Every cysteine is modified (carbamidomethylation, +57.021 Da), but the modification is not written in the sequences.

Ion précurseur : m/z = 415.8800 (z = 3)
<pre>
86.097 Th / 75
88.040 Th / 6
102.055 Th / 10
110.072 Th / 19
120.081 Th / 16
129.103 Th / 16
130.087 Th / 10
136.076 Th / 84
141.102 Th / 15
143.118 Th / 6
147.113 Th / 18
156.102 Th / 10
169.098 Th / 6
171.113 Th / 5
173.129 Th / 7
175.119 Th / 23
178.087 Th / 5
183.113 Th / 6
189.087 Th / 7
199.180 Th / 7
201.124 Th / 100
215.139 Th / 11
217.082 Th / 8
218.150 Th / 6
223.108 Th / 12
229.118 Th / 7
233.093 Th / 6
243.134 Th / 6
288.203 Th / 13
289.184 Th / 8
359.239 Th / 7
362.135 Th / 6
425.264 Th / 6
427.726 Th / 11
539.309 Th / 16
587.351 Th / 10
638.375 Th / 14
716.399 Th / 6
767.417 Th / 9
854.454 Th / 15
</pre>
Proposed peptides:
* DIYSEVNHIR (prob. 99%)
Modifications: none; Elemental formula: C54H84N16O18; Share of listed intensity explained: 67%; From protein: Nematode cuticle collagen N-terminal domain-containing protein (col-95, Q86MP1); Protein positions: 59-68; Species: Caenorhabditis elegans
Peak assignments:
- a2, 201.124
- Imm-Y, 136.076
- Imm-L/I, 86.097
- y1, 175.119
- Imm-H, 110.072
- y4, 539.309
- y7, 854.454
- y5, 638.375
- y2, 288.203
- y7++, 427.726
- Imm-E, 102.055
- y6, 767.417
- internal SE, 217.082
- b2, 229.118
- internal SE-CO, 189.087
- y3, 425.264
- a1, 88.040

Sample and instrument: Species listed for the study: Caenorhabditis elegans and Homo sapiens. Proteolysis: trypsin. Tandem mass spectra were obtained on Q Exactive HF by means of HCD fragmentation.